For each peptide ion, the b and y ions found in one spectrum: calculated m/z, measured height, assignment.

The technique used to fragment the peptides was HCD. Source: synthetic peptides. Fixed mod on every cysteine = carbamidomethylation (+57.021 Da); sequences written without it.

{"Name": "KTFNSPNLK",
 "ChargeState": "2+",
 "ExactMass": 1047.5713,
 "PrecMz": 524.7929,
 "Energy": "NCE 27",
 "moz": [147.113, 230.150, 260.197, 471.293, 558.325, 672.367, 789.389, 819.436, 902.473, 920.484],
 "i": [31, 10, 6, 15, 10, 16, 18, 66, 19, 100],
 "annotation": ["y1", "b2", "y2", "y4", "y5", "y6", "b7", "y7", "b8", "y8"]}

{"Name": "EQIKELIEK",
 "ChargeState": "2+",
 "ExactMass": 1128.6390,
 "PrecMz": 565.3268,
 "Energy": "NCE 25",
 "moz": [147.113, 258.108, 276.155, 371.193, 380.234, 389.239, 436.776, 500.806, 502.324, 628.330, 631.366, 741.414, 759.461, 854.498, 872.545, 983.541],
 "i": [71, 75, 59, 18, 4, 18, 17, 31, 28, 10, 54, 18, 91, 29, 100, 30],
 "annotation": ["y1", "b2", "y2", "b3", "y6^2+", "y3", "y7^2+", "y8^2+", "y4", "b5", "y5", "b6", "y6", "b7", "y7", "b8"]}

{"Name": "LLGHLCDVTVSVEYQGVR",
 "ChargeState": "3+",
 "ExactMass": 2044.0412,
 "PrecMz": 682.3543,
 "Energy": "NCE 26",
 "moz": [175.119, 227.175, 274.187, 331.209, 425.725, 454.737, 459.267, 469.241, 505.260, 518.775, 534.340, 554.795, 598.311, 622.331, 676.346, 694.370, 712.366, 751.373, 809.397, 850.442, 908.466, 937.474, 966.486, 1009.514, 1036.542, 1108.582, 1137.590],
 "i": [12, 3, 2, 22, 6, 2, 17, 2, 23, 3, 2, 3, 11, 51, 10, 3, 2, 100, 13, 42, 33, 92, 8, 28, 18, 15, 9],
 "annotation": ["y1", "b2", "y2", "y3", "y7^2+", "b8^2+", "y4", "y8^2+", "b9^2+", "y9^2+", "b5", "b10^2+", "b11^2+", "y5", "y12^2+", "b6", "b13^2+", "y6", "b7", "y7", "b8", "y8", "y17^2+", "b9", "y9", "b10", "y10"]}

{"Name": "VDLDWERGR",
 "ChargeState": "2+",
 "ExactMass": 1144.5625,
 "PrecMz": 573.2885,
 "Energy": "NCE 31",
 "moz": [175.119, 215.103, 232.140, 352.185, 388.242, 409.699, 443.214, 466.241, 523.754, 629.293, 703.363, 818.390, 914.437],
 "i": [6, 6, 4, 62, 6, 3, 1, 100, 5, 1, 1, 3, 6],
 "annotation": ["y1", "b2", "y2", "y5^2+", "y3", "y6^2+", "b4", "y7^2+", "y8^2+", "b5", "y5", "y6", "b7"]}

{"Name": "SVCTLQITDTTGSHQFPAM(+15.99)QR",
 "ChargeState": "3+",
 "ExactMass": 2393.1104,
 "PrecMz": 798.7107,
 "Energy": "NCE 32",
 "moz": [175.119, 187.108, 303.178, 347.138, 448.186, 450.213, 515.748, 521.250, 559.264, 561.270, 587.775, 618.303, 638.299, 688.822, 689.329, 746.336, 765.371, 796.860, 853.402, 893.430, 917.431, 973.973, 1024.497, 1030.489, 1104.512, 1117.521, 1174.542, 1275.590, 1376.638, 1491.665, 1592.712, 1705.796],
 "i": [15, 66, 9, 46, 19, 6, 12, 6, 6, 8, 12, 100, 12, 44, 27, 24, 84, 98, 78, 35, 50, 42, 32, 22, 17, 11, 19, 14, 12, 9, 17, 5],
 "annotation": ["y1", "b2", "y2", "b3", "b4", "y3", "y8^2+", "y4", "y9^2+", "b5", "y10^2+", "y5", "y11^2+", "y12^2+", "b6", "y13^2+", "y6", "y14^2+", "y15^2+", "y7", "y16^2+", "y17^2+", "y18^2+", "y8", "y19^2+", "y9", "y10", "y11", "y12", "y13", "y14", "y15"]}

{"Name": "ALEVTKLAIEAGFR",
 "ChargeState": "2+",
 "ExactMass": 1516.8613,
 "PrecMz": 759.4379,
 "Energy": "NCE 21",
 "moz": [175.119, 314.171, 450.246, 514.287, 579.289, 602.856, 667.377, 692.373, 755.466, 763.410, 826.503, 876.494, 939.587, 1004.589, 1068.630, 1105.636],
 "i": [12, 13, 23, 19, 25, 23, 44, 20, 26, 97, 17, 100, 17, 47, 24, 41],
 "annotation": ["y1", "b3", "y4", "b5", "y5", "y11^2+", "y12^2+", "y6", "b7", "y7", "b8", "y8", "b9", "y9", "b10", "y10"]}

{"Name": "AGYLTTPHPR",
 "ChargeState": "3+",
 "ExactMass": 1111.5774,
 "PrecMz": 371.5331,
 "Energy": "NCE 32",
 "moz": [129.066, 175.119, 205.119, 253.645, 272.172, 292.129, 304.169, 354.693, 409.231, 411.235, 506.283, 607.331, 708.379, 821.463],
 "i": [14, 10, 13, 32, 38, 5, 6, 2, 14, 3, 100, 31, 67, 17],
 "annotation": ["b2", "y1", "y3^2+", "y4^2+", "y2", "b3", "y5^2+", "y6^2+", "y3", "y7^2+", "y4", "y5", "y6", "y7"]}

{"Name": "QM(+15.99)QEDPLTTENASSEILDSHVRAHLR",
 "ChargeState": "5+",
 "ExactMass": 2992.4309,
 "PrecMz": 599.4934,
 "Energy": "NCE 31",
 "moz": [175.119, 276.101, 288.203, 325.858, 364.200, 401.895, 404.160, 439.590, 444.767, 488.283, 496.299, 511.615, 533.202, 540.625, 545.797, 564.304, 602.339, 645.333, 648.229, 658.881, 712.698, 723.402, 745.282, 766.918, 810.434, 833.387, 845.953, 858.366, 902.974, 967.496],
 "i": [9, 7, 1, 1, 2, 7, 4, 7, 4, 59, 2, 4, 9, 3, 52, 2, 100, 2, 59, 54, 3, 32, 16, 56, 70, 5, 21, 11, 29, 18],
 "annotation": ["y1", "b2", "y2", "y8^3+", "y9^3+", "y10^3+", "b3", "y11^3+", "y7^2+", "y8^2+", "y4", "y13^3+", "b4", "y14^3+", "y9^2+", "y15^3+", "y10^2+", "y17^3+", "b5", "y11^2+", "y19^3+", "y12^2+", "b6", "y13^2+", "y14^2+", "b22^3+", "y15^2+", "b7", "y16^2+", "y17^2+"]}

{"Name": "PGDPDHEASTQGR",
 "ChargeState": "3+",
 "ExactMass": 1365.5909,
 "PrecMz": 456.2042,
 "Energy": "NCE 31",
 "moz": [175.119, 270.108, 310.127, 374.648, 443.212, 482.188, 548.279, 549.252, 619.316, 635.276],
 "i": [34, 39, 41, 84, 59, 64, 52, 100, 83, 75],
 "annotation": ["y1", "b3", "b6^2+", "b7^2+", "y8^2+", "b5", "y5", "y10^2+", "y6", "y12^2+"]}

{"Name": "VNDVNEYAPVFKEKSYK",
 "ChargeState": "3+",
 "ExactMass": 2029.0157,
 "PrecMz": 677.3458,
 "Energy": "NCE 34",
 "moz": [147.113, 214.119, 310.176, 329.146, 391.724, 397.208, 428.214, 465.258, 514.792, 525.303, 542.257, 563.319, 598.837, 654.346, 680.369, 744.890, 782.441, 801.912, 851.446, 908.959, 929.509, 965.981, 1028.578, 1125.630, 1196.667, 1359.731, 1488.773, 1602.816],
 "i": [28, 44, 13, 100, 2, 18, 2, 4, 3, 13, 6, 43, 15, 20, 9, 7, 16, 18, 8, 5, 26, 4, 8, 71, 23, 10, 3, 3],
 "annotation": ["y1", "b2", "y2", "b3", "y6^2+", "y3", "b4", "y7^2+", "y8^2+", "y4", "b5", "y9^2+", "y10^2+", "y5", "y11^2+", "y12^2+", "y6", "y13^2+", "y14^2+", "y15^2+", "y7", "y16^2+", "y8", "y9", "y10", "y11", "y12", "y13"]}

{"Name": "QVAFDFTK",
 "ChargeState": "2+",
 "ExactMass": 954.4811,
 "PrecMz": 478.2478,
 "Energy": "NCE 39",
 "moz": [147.113, 228.134, 248.160, 329.166, 395.229, 510.256, 657.324, 728.361, 809.383, 827.430],
 "i": [68, 5, 100, 2, 57, 59, 38, 47, 1, 2],
 "annotation": ["y1", "b2", "y2", "y5^2+", "y3", "y4", "y5", "y6", "b7", "y7"]}

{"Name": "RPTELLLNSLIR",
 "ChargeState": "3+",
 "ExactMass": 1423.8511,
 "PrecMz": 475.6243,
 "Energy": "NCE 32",
 "moz": [175.119, 254.161, 288.203, 299.171, 301.685, 355.209, 355.713, 358.227, 401.287, 412.255, 484.251, 488.319, 512.793, 569.335, 597.336, 602.362, 710.420, 715.446, 823.504, 828.530, 937.547],
 "i": [21, 2, 16, 3, 1, 2, 6, 1, 13, 2, 46, 38, 1, 17, 87, 100, 92, 40, 12, 4, 2],
 "annotation": ["y1", "b2", "y2", "b5^2+", "y5^2+", "b3", "b6^2+", "y6^2+", "y3", "b7^2+", "b4", "y4", "b9^2+", "b10^2+", "b5", "y5", "b6", "y6", "b7", "y7", "b8"]}

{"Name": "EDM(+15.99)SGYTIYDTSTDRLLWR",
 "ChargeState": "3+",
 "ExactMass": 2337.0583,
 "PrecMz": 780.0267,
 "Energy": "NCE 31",
 "moz": [175.119, 245.077, 361.198, 372.237, 392.112, 574.315, 587.366, 631.828, 713.360, 743.468, 769.902, 820.426, 901.957, 930.468, 973.984, 1047.502],
 "i": [13, 5, 1, 11, 7, 48, 2, 16, 56, 6, 40, 100, 38, 56, 65, 4],
 "annotation": ["y1", "b2", "y2", "y5^2+", "b3", "y9^2+", "y4", "y10^2+", "y11^2+", "y5", "y12^2+", "y13^2+", "y14^2+", "y15^2+", "y16^2+", "y17^2+"]}